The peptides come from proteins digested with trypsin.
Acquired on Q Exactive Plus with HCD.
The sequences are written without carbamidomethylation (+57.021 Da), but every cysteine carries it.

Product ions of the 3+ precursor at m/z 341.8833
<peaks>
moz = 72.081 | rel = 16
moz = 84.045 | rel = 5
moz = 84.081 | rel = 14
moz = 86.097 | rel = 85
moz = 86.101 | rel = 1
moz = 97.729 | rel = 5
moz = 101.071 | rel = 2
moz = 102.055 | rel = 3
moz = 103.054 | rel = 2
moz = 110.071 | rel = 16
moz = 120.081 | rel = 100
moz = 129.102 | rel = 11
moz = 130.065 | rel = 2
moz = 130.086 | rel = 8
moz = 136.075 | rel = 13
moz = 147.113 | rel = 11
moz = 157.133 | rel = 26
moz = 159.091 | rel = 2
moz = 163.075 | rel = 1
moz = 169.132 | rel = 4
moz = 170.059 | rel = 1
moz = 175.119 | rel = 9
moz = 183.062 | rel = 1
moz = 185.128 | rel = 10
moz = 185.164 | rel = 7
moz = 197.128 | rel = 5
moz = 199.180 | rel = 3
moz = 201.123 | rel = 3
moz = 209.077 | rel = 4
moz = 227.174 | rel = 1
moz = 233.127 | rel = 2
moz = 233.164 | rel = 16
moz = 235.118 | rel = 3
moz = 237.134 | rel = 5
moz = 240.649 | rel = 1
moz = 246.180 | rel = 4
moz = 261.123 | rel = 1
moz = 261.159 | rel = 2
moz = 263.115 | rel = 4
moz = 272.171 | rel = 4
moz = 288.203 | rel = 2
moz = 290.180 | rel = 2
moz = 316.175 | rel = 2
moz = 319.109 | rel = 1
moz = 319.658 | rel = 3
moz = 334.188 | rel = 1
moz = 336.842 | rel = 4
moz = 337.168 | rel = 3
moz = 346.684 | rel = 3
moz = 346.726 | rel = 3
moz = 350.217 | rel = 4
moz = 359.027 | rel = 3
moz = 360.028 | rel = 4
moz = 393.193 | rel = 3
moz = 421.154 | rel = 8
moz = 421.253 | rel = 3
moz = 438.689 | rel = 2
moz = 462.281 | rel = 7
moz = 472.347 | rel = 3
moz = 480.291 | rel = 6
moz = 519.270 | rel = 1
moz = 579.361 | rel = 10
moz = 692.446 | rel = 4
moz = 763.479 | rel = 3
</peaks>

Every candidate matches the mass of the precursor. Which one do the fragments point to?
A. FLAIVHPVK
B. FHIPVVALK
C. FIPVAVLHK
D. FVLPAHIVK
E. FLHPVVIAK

A - FLAIVHPVK. Number of matched b and y ions: 10 for A, 1 for B, 3 for C, 2 for D and 3 for E.

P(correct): 0.99
Fragment assignments: 72.081 -> Imm-V, 84.081 -> Imm-K-NH3, 86.097 -> Imm-L/I, 110.071 -> Imm-H, 120.081 -> Imm-F, 129.102 -> y1-H2O+, 130.086 -> y1-NH3+, 147.113 -> y1+, 157.133 -> internal LA-CO, 169.132 -> internal PV-CO, 185.128 -> internal LA, 197.128 -> internal PV, 233.164 -> a2+, 235.118 -> internal HP, 237.134 -> internal VH, 240.649 -> y4++, 246.180 -> y2+, 261.159 -> b2+, 290.180 -> y5++, 334.188 -> internal VHP, 346.726 -> y6++, 350.217 -> internal IVH, 421.253 -> internal AIVH, 462.281 -> y4-H2O+, 480.291 -> y4+, 579.361 -> y5+, 692.446 -> y6+, 763.479 -> y7+